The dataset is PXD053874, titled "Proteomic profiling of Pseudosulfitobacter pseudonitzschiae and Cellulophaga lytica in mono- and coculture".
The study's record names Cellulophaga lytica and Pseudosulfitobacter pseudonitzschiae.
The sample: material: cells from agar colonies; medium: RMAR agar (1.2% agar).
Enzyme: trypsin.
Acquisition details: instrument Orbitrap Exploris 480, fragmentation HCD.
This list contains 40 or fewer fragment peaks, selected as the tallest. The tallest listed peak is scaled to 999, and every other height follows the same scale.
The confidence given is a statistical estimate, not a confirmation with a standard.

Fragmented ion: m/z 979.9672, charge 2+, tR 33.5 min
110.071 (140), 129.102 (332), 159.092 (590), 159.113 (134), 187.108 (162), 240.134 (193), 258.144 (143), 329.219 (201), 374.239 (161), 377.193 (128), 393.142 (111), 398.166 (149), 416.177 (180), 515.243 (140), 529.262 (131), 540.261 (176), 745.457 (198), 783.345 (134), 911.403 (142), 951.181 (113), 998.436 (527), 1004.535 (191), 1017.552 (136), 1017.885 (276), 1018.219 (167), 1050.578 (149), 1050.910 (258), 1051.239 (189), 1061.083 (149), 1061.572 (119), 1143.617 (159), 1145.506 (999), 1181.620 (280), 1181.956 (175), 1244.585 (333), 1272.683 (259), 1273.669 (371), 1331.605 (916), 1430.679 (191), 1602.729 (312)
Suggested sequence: ISGVGDVSVFSQQDYAMR
Certainty: 99%
PTMs: none
Theoretical neutral mass: 1957.9204 Da
Intensity explained: 47%
Source protein: Transporter, hydrophobe/amphiphile efflux-1 (HAE1) family (Celly_2348, F0RGW3)
Species: Cellulophaga lytica
Residues whose order the peaks leave open: I1-G3, G5-D6, Q13-D14, A16-R18
Assigned peaks: 1145.506 -> y9, 1331.605 -> y11, 998.436 -> y8, 1244.585 -> y10, 1602.729 -> y14, 240.134 -> b3-H2O, 1430.679 -> y12, 540.261 -> y4, 187.108 -> internal VS, 258.144 -> b3, 911.403 -> y7, 159.113 -> internal VS-CO, 783.345 -> y6, 529.262 -> b6, 377.193 -> y3